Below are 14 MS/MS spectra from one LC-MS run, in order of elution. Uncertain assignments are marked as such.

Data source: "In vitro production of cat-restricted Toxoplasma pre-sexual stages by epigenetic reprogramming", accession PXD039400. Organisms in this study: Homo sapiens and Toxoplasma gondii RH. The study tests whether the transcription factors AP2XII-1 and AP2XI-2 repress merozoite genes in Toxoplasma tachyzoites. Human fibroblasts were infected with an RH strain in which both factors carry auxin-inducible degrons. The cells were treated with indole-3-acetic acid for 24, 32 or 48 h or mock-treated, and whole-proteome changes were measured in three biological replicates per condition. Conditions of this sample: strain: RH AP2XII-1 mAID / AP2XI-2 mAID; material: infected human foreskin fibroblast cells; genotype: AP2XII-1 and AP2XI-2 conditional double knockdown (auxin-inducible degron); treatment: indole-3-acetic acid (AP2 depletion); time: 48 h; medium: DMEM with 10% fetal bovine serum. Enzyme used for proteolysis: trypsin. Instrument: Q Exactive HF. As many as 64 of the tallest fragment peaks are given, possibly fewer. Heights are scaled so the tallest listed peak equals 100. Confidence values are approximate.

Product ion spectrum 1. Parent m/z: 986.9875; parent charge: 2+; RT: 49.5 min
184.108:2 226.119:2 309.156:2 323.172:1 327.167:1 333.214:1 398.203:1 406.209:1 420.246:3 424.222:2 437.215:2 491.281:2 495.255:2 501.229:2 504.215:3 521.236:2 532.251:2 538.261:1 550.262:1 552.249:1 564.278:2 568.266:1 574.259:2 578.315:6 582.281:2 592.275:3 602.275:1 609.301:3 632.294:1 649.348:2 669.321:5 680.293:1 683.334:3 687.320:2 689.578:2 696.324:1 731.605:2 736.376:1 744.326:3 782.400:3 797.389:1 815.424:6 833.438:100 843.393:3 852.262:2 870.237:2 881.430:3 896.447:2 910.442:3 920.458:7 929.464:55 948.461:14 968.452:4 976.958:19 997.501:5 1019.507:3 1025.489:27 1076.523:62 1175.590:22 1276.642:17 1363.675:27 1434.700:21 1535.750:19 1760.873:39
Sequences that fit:
  NPPQTASTVGADPSASASSVK picked at isotope +1 (confident, 99%)
PTMs: none
Formula: C81H134N24O33
Source protein: Acetyltransferase domain-containing protein (BN1205_070590, V4Z8W7)
Organism: Toxoplasma gondii
Interpreted peaks: y9 = 833.438, y12 = 1076.523, y20++ = 929.464, y19 = 1760.873, y15 = 1363.675, y13 = 1175.590, y16 = 1434.700, y17 = 1535.750, y14 = 1276.642, y10 = 948.461, y20-H2O++ = 920.458, y6 = 578.315, y9-H2O = 815.424, b6 = 609.301, y4 = 420.246, y11 = 1019.507, b6-NH3 = 592.275, b5-NH3 = 521.236, b9 = 896.447, int. PPQTA = 495.255, y7 = 649.348, y5 = 491.281, a2 = 184.108, int. PPQT = 424.222, b3 = 309.156, int. PSASAS = 501.229, int. PQ = 226.119, b4 = 437.215, b8 = 797.389, int. PPQ = 323.172, b7 = 696.324, b5 = 538.261, int. PQT = 327.167, y3 = 333.214, y8 = 736.376, int. PQTA = 398.203

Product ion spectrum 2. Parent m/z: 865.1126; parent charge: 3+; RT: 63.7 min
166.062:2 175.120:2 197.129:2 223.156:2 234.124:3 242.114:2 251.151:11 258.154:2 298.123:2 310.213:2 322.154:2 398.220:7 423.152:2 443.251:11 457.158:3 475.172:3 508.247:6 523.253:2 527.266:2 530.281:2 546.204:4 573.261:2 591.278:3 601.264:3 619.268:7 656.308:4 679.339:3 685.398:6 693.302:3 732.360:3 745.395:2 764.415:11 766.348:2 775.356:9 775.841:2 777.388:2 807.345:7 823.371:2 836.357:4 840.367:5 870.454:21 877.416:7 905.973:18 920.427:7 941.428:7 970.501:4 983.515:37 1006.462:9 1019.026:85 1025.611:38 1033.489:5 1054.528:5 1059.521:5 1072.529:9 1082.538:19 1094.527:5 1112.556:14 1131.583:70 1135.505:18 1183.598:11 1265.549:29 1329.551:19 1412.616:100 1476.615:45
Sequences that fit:
  TASAPGAPEAPDSSSRPLQTITPGGAR picked at isotope +1 (probable, 90%)
PTMs: none
Formula: C108H178N34O40
Source protein: Putative SWI2/SNF2 Brahma (BN1205_029060, V4ZHI4)
Organism: Toxoplasma gondii
Interpreted peaks: y20++ = 1019.026, y23++ = 1131.583, y17++ = 870.454, y18++ = 905.973, y15++ = 764.415, y21++ = 1054.528, b22-H2O++ = 1059.521, y19++ = 970.501, int. PGAPEA = 523.253, y1 = 175.120, b3-H2O = 242.114

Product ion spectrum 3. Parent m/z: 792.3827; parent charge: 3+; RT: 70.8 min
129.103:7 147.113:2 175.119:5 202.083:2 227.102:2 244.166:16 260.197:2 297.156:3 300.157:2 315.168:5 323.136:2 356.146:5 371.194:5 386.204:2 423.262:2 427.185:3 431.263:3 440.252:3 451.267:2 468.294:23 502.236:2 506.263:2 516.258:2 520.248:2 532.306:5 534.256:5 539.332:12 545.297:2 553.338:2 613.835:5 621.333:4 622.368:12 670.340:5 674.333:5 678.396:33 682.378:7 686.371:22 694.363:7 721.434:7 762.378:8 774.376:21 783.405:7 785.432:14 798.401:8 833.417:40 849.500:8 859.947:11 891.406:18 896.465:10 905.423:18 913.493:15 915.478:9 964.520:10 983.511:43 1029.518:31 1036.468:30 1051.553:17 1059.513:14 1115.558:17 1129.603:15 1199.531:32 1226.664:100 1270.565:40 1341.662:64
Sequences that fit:
  KNVFSEGAPEEASDQVM[+15.9949]APPVR picked at isotope +1 (probable, 90%)
PTMs: oxidation on M17
Formula: C101H160N28O36S
Source protein: Immune mapped protein 2 N-terminal domain-containing protein (BN1205_057070, B9PWR9)
Organism: Toxoplasma gondii
Interpreted peaks: b8 = 833.417, y4 = 468.294, y6 = 686.371, y17-NH3++ = 891.406, y10 = 1115.558, y10-CH4SO = 1051.553, y8 = 913.493, b10 = 1059.513, y7 = 785.432, y5 = 539.332, y6-CH4SO = 622.368, y9-CH4SO = 964.520, y8-NH3 = 896.465, b7 = 762.378, y8-CH4SO = 849.500, y7-CH4SO = 721.434, int. PEE = 356.146, y1 = 175.119, int. APEE = 427.185, y4-NH3 = 451.267

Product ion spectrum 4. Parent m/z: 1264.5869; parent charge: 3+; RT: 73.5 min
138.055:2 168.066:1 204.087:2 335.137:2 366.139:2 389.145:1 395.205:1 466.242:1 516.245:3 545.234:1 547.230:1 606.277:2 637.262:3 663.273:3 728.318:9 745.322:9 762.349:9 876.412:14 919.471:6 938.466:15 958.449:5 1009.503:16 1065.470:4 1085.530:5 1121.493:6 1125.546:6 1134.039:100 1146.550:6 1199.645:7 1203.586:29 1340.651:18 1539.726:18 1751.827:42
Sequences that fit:
  GNYAEQVNSGFQQTPPSAYPDQAHGHAGSGVTAAYGR picked at isotope +1 (probable, 85%)
PTMs: none
Formula: C163H236N50O56
Source protein: ER lumen protein retaining receptor,related (BN1205_064965, V4ZEM6)
Organism: Toxoplasma gondii
Interpreted peaks: y23++ = 1134.039, y18 = 1751.827, y13 = 1203.586, y16 = 1539.726, y14 = 1340.651, y11 = 1009.503, y10 = 938.466, y18++ = 876.412, b7 = 762.349, b7-NH3 = 745.322, y12 = 1146.550, b6 = 663.273, int. PPSAY = 516.245, b3 = 335.137, y4 = 466.242, y3 = 395.205, b4-NH3 = 389.145

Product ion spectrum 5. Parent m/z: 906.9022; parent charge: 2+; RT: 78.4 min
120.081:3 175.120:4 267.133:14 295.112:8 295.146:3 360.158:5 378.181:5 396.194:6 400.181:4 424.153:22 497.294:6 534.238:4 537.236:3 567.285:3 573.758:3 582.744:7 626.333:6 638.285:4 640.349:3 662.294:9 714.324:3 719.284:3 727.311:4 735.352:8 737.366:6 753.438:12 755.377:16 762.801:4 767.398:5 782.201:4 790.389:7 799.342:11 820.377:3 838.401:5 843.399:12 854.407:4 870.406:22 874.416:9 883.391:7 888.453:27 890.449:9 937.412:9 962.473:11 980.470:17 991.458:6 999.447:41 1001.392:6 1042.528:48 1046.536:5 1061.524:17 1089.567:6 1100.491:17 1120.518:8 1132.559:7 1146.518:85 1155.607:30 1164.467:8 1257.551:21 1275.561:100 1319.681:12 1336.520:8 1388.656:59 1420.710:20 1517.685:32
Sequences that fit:
  M[+15.9949]FEIEFEDEEGHKR picked at isotope +1 (confident, 99%)
PTMs: oxidation on M1
Formula: C78H114N20O28S
Interpreted peaks: y10 = 1275.561, y9 = 1146.518, y11 = 1388.656, y8 = 999.447, y12 = 1517.685, y7 = 870.406, b3 = 424.153, y10-H2O = 1257.551, y6 = 755.377, b2 = 295.112, y6-H2O = 737.366, y4 = 497.294, y5 = 626.333, b3-CH4SO = 360.158, y10++ = 638.285, y1 = 175.120, b4 = 537.236, immonium F = 120.081, y9++ = 573.758

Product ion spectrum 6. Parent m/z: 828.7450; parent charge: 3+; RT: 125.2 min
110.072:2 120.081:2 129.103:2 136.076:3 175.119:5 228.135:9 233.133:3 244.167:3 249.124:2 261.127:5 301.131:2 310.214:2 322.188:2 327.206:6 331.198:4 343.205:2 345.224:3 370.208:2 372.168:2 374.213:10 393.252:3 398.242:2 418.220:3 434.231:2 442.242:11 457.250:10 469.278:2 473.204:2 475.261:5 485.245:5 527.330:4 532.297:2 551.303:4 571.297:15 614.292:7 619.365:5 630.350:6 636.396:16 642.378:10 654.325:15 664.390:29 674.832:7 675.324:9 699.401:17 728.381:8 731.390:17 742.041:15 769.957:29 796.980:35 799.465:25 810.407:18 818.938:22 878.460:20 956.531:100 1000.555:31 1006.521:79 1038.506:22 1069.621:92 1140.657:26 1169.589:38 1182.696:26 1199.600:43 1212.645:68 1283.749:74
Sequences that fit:
  VQVAAQDSSTQQAYGAFTGELSPK picked at isotope +1 (confident, 98%)
PTMs: none
Formula: C107H167N29O39
Source protein: Triosephosphate isomerase (BN1205_022030, B6KK36)
Organism: Toxoplasma gondii
Interpreted peaks: y10 = 1006.521, y11 = 1169.589, y8 = 878.460, y7 = 731.390, b2 = 228.135, b3 = 327.206, y6 = 630.350, y9++ = 475.261, y3 = 331.198, y2 = 244.167, immonium Y = 136.076, b5 = 469.278, b4 = 398.242, immonium F = 120.081, y1-H2O = 129.103

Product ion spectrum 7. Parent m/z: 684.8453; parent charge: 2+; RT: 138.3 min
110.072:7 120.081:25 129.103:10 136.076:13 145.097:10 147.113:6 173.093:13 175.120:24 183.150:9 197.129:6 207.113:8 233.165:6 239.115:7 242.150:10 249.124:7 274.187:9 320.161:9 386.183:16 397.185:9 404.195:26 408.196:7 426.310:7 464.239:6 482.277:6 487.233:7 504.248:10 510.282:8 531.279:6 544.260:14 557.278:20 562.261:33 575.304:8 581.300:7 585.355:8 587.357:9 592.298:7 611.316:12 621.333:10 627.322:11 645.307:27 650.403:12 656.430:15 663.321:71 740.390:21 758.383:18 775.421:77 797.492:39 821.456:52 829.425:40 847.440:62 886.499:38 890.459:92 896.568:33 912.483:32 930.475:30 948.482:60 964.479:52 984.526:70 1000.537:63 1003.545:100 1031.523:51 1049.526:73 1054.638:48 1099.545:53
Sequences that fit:
  TAFTTALTGTHTF (confident, 99%)
PTMs: none
Formula: C62H93N15O20
Source protein: Emp24/gp25L/p24 family protein (BN1205_083560, B6KKN2)
Organism: Toxoplasma gondii
Interpreted peaks: y10 = 1049.526, y6 = 663.321, y8 = 847.440, y9 = 948.482, y10-H2O = 1031.523, y8-H2O = 829.425, y5 = 562.261, y9-H2O = 930.475, y6-H2O = 645.307, y3 = 404.195, immonium F = 120.081, y7-H2O = 758.383, y3-H2O = 386.183, y5-H2O = 544.260, b2 = 173.093, b5-H2O = 504.248, a2 = 145.097, b3 = 320.161, int. TGTH = 397.185, y4-H2O = 487.233, immonium H = 110.072, y2-H2O = 249.124

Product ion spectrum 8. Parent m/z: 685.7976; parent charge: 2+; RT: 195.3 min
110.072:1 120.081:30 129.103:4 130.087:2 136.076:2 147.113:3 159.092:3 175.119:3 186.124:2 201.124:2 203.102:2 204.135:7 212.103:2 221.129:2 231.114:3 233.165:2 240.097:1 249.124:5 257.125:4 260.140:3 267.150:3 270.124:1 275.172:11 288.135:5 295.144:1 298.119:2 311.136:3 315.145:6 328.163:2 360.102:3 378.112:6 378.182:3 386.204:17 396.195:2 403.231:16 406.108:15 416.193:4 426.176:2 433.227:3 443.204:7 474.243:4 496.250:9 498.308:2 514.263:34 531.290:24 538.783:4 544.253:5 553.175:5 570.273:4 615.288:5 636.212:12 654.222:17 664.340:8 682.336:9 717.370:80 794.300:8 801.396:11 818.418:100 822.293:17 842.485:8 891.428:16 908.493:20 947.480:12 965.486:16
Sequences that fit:
  C[+39.9949]DFFTWQQAGK (likely, 70%)
Interpreted peaks: y7 = 818.418, y6 = 717.370, y5-NH3 = 514.263, immonium F = 120.081, y5 = 531.290, b6-H2O = 822.293, y4-NH3 = 386.204, b5 = 654.222, y8 = 965.486, y4 = 403.231, b3 = 406.108, b5-H2O = 636.212, y8-H2O = 947.480, y7-NH3 = 801.396, y3 = 275.172, y2 = 204.135, int. WQQ = 443.204, a3 = 378.112, int. WQ = 315.145, int. FT = 249.124, int. TW = 288.135, int. TWQQ = 544.253, b4 = 553.175, int. TWQ = 416.193, y8-H2O++ = 474.243, y1-H2O = 129.103, int. QQ = 257.125, immonium W = 159.092, int. TW-CO = 260.140, y1 = 147.113, int. FT-H2O = 231.114, int. FFT-H2O = 378.182, int. FF-CO = 267.150, int. FT-CO = 221.129, y2-H2O = 186.124, int. FFT = 396.195, int. QQA = 328.163, y1-NH3 = 130.087, int. FF = 295.144, int. TW-H2O = 270.124

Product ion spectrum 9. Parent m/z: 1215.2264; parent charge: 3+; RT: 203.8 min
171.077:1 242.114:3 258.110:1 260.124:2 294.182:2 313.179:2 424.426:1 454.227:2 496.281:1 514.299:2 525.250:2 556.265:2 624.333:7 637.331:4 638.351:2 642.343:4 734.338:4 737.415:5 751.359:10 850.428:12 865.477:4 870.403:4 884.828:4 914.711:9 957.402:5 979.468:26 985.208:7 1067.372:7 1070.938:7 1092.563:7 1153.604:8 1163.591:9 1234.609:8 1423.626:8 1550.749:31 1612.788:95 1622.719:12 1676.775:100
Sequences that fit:
  STAAGGGGAM[+15.9949]DFGVGEDGKPATAAEEEAIEVNLDDFK picked at isotope +1 (probable, 90%)
PTMs: oxidation on M10
Formula: C153H236N40O61S
Source protein: EGF family domain-containing protein (BN1205_013540, A0A125YRE7)
Organism: Toxoplasma gondii
Interpreted peaks: y13 = 1550.749, y8 = 979.468, y7 = 850.428, y6 = 751.359, y10 = 1163.591, y9 = 1092.563, y6-NH3 = 734.338, y5 = 637.331, b3-H2O = 242.114, y2 = 294.182, b3 = 260.124, b2-H2O = 171.077

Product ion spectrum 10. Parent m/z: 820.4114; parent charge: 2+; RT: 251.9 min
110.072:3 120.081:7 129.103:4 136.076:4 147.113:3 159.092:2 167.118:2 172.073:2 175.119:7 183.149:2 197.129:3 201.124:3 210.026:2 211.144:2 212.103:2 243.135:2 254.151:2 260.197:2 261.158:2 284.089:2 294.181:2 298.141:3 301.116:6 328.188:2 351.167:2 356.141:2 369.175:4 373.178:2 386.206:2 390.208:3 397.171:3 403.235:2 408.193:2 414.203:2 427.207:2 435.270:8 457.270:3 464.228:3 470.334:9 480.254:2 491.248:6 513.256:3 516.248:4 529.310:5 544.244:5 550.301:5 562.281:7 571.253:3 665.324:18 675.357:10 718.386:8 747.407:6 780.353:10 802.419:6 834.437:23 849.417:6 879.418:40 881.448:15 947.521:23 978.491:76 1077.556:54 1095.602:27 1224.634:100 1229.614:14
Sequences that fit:
  GNELFVVVDDDFIR picked at isotope +2 (probable, 90%)
PTMs: none
Formula: C74H112N18O24
Source protein: Casein kinase II subunit beta (BN1205_015820, B9Q595)
Organism: Toxoplasma gondii
Interpreted peaks: y10 = 1224.634, y8 = 978.491, y9 = 1077.556, y7 = 879.418, y5 = 665.324, y6 = 780.353, y3 = 435.270, immonium F = 120.081, y1 = 175.119, b3 = 301.116, b5-NH3 = 544.244, y4 = 550.301, b4-NH3 = 397.171, int. LF = 261.158, b2 = 172.073, b3-NH3 = 284.089, int. EL = 243.135, b4 = 414.203, a4 = 386.206

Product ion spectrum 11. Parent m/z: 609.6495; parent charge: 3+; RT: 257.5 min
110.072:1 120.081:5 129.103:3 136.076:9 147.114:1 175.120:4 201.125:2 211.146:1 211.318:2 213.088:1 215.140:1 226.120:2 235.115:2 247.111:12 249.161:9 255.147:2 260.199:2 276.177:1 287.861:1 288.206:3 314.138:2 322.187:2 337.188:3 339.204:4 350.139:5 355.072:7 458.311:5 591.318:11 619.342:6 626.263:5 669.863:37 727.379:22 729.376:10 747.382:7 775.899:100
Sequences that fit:
  YLPDTLLLEEC[+57.0215]GLLR and a sodium ion in place of a proton (+21.982 Da), position not fixed by the fragments (probable, 90%)
Source protein: Catechol O-methyltransferase (COMT, P21964)
Organism: Homo sapiens
Interpreted peaks: y13++ = 775.899, y11++ = 669.863, y12++ = 727.379, y6-H2O = 729.376, immonium Y = 136.076, a2 = 249.161, y6 = 747.382, y10++ = 619.342, y4 = 458.311, y1 = 175.120, y2 = 288.206, int. PDT = 314.138, int. TL = 215.140, int. PD = 213.088, int. LP = 211.146

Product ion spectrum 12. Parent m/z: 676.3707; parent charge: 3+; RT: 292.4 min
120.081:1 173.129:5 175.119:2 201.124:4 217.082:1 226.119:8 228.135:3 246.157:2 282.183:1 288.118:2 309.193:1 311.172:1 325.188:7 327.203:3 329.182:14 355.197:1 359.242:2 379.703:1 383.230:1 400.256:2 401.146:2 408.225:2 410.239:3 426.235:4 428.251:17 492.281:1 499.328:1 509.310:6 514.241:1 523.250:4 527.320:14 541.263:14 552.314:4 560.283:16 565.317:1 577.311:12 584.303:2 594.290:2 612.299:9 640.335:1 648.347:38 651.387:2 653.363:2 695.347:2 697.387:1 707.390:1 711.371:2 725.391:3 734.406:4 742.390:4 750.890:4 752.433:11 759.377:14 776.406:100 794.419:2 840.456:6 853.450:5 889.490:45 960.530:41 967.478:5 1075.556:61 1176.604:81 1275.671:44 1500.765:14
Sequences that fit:
  TVQVVPQVTDAIQAW[+31.9898]IAR (probable, 90%)
PTMs: dioxidation on W15
Formula: C90H147N25O28
Source protein: CTP synthase (BN1205_105030, B6KVB6)
Organism: Toxoplasma gondii
Interpreted peaks: y6 = 776.406, y10 = 1176.604, y9 = 1075.556, y7 = 889.490, y11 = 1275.671, y8 = 960.530, y5 = 648.347, b4 = 428.251, y4-NH3 = 560.283, y6-NH3 = 759.377, b3 = 329.182, b5 = 527.320, int. PQVTD = 541.263, y4 = 577.311, b7 = 752.433, int. PQVTDA = 612.299, int. PQ = 226.119, int. VPQ = 325.188, b5-H2O = 509.310, a2 = 173.129, y13++ = 750.890, b2 = 201.124, int. PQVT = 426.235, int. VQV = 327.203, int. VQ = 228.135, b4-H2O = 410.239, y1 = 175.119, y2 = 246.157, int. TDA = 288.118, y3 = 359.242, a4 = 400.256, b3-H2O = 311.172, int. TD = 217.082, a5 = 499.328

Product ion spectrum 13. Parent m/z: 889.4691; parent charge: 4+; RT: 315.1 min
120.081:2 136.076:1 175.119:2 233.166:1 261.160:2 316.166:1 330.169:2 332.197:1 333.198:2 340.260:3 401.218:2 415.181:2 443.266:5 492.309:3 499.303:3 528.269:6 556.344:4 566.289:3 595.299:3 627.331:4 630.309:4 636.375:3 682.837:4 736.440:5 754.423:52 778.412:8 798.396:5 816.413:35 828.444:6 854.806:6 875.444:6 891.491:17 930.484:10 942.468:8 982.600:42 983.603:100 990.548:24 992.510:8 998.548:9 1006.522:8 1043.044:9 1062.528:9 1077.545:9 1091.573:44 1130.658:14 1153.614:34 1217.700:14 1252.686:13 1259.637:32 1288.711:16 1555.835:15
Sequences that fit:
  SKAETDLAPAFQLPTSELVTAMVYVHPSAPGVAR picked at isotope +1 (probable, 90%)
PTMs: none
Formula: C159H253N41O49S
Interpreted peaks: y8 = 754.423, y21++ = 1091.573, b8 = 816.413, y11 = 1153.614, b12 = 1259.637, y10 = 990.548, y9 = 891.491, y15 = 1555.835, y12 = 1252.686, b21-NH3++ = 1077.545, y20++ = 1043.044, y19++ = 992.510, y15++ = 778.412, int. PTSEL = 528.269, b8-H2O = 798.396, b12++ = 630.309, y5 = 499.303, b11++ = 566.289, immonium F = 120.081, int. PTSE = 415.181, int. TDL = 330.169, y1 = 175.119, int. PAF = 316.166, immonium Y = 136.076

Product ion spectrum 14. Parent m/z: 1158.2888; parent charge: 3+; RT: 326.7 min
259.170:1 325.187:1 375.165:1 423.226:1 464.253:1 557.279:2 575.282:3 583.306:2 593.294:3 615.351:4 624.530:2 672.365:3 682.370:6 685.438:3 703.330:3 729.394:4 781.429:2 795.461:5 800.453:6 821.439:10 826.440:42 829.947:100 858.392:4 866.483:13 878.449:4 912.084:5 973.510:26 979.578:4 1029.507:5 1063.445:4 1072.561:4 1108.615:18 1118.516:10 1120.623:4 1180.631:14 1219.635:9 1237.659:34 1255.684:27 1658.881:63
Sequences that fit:
  FLNAHVLAIEFPGYGLAPPLNGPGPEDLAAAAIR picked at isotope +1 (probable, 90%)
PTMs: none
Formula: C162H247N41O44
Source protein: Hydrolase (BN1205_073210, V4YVG3)
Organism: Toxoplasma gondii
Interpreted peaks: y17++ = 829.947, y17 = 1658.881, y13 = 1237.659, b11 = 1255.684, b10 = 1108.615, y12 = 1180.631, b8 = 866.483, y17-NH3++ = 821.439, y13-H2O = 1219.635, b6 = 682.370, y8 = 800.453, b7 = 795.461, b9 = 979.578, y7 = 685.438, b5 = 583.306, y16++ = 781.429, int. PGYG = 375.165, int. PLN = 325.187